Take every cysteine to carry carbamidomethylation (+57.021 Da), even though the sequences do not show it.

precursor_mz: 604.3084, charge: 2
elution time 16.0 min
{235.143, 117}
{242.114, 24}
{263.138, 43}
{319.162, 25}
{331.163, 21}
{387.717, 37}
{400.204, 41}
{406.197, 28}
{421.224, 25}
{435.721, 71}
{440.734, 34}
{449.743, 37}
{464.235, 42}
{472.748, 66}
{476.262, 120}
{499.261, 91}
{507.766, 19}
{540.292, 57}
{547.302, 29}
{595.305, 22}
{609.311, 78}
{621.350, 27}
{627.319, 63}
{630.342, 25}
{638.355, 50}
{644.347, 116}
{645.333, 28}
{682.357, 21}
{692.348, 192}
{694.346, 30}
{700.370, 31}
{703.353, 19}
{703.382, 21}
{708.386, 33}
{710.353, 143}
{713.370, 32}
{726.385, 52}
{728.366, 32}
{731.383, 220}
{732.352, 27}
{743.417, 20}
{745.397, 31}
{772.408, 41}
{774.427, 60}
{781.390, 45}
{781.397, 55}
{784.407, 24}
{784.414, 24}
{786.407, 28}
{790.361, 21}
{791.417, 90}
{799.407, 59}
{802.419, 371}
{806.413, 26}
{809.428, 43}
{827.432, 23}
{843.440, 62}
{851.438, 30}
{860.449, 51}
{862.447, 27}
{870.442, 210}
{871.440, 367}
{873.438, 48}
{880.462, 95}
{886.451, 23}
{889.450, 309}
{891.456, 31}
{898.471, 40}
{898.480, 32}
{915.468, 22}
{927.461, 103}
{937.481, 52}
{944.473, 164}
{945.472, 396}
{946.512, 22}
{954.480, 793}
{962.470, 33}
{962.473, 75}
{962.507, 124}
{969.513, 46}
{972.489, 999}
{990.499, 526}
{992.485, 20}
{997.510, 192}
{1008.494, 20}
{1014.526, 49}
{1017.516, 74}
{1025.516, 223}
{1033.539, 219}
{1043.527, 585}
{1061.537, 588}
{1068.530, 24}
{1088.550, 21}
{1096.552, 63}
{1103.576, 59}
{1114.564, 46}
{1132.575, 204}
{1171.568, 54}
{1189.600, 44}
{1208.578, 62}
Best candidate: YVGRPASASTAAG [high, 99%]
PTMs: none; Molecular formula: C51H82N16O18; Calculated monoisotopic mass: 1206.5993 Da; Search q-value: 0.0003; Source protein: 2-oxoglutarate dehydrogenase E1 component (sucA, A0A0H3C4B5); Neutral mass: 1206.602 Da; Specificity: one end was not made by the enzyme
Labelled peaks: 319.162 y4, 406.197 y5, 732.352 y9, 945.472 y11, 263.138 b2, 476.262 b4, 644.347 b6, 731.383 b7, 802.419 b8, 889.450 b9, 990.499 b10, 1061.537 b11, 1132.575 b12, 870.442 y10-H2O, 435.721 y10-H2O++, 927.461 y11-H2O, 464.235 y11-H2O++, 627.319 b6-NH3, 713.370 b7-H2O, 784.407 b8-H2O, 871.440 b9-H2O, 972.489 b10-H2O, 1043.527 b11-H2O, 1114.564 b12-H2O, 235.143 a2, 774.427 a8, 962.507 a10, 1033.539 a11, 595.305 precursor-H2O++, 331.163 int ASTA

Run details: The sample was taken from Caulobacter vibrioides NA1000. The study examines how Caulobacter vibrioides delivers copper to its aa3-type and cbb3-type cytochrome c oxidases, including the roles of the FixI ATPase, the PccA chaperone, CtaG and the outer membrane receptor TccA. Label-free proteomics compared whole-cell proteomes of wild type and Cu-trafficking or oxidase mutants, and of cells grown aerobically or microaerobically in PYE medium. Recorded for this sample: strain: NA1000; material: whole cells. enzyme=trypsin. Which instrument? timsTOF Pro.